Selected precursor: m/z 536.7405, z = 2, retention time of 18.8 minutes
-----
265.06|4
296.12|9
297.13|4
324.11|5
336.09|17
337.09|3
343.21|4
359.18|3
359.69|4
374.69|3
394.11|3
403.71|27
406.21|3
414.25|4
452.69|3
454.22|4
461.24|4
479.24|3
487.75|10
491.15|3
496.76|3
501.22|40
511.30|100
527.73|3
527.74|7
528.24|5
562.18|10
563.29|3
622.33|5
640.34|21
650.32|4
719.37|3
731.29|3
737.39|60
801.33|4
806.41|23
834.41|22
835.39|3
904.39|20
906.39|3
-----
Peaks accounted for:
mz,ion
336.09,b3
343.21,y3
403.71,y8-H3PO4^2+
414.25,y4
452.69,y8^2+
487.75,precursor-H3PO4^2+
491.15,int PS[+79.9663]PE
501.22,y9^2+
511.30,y5
527.74,precursor-H2O^2+
528.24,precursor-NH3^2+
562.18,b5
622.33,y6-H2O
640.34,y6
719.37,y7-H2O
737.39,y7
801.33,b8
806.41,y8-H3PO4
904.39,y8
Call: APS[+79.9663]PEPAAPR
Confidence: 99%
Chemical formula: C43H70N13O17P | Mass error: -8.0 ppm | Cleavages seen: 8 of 9 | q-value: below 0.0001 | Protein: B-cell lymphoma 3 protein (BCL3, P20749) | Organism: Homo sapiens | Order not fixed by the main ion series: P9-R10

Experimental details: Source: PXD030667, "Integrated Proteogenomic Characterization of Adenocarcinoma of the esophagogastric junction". The sample was obtained from Homo sapiens. The peptides result from digestion with trypsin. Analysis was carried out on autoflex.